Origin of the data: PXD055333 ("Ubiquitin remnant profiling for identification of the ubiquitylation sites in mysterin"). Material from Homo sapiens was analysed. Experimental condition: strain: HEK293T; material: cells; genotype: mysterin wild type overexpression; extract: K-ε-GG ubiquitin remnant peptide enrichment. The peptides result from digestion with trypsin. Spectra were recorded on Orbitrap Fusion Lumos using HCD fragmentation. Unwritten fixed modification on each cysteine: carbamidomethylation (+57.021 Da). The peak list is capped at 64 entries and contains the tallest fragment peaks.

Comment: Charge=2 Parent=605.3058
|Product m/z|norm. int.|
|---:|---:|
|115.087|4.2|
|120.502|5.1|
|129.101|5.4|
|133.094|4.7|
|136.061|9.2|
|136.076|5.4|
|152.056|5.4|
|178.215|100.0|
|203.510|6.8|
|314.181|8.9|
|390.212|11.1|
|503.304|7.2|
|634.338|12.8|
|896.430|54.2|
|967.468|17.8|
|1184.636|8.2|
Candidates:
- K[GG]AFDMISQR (confident)
Molecular formula: C51H84N16O16S | Theoretical neutral mass: 1208.5972 Da | Intensity explained: 39% | Bonds covered: 4 of 8 | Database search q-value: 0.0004 | Source protein: PDZ domain-containing protein GIPC1 (GIPC1, O14908) | Position in protein: 216-224 | Species: Homo sapiens | Neutral mass: 1208.597 Da | Order not fixed by the main ion series: F3-D4, M5-I6, S7-R9
Identified fragments: 390.212 y3+, 634.338 y5+, 896.430 y7+, 967.468 y8+, 314.181 b2+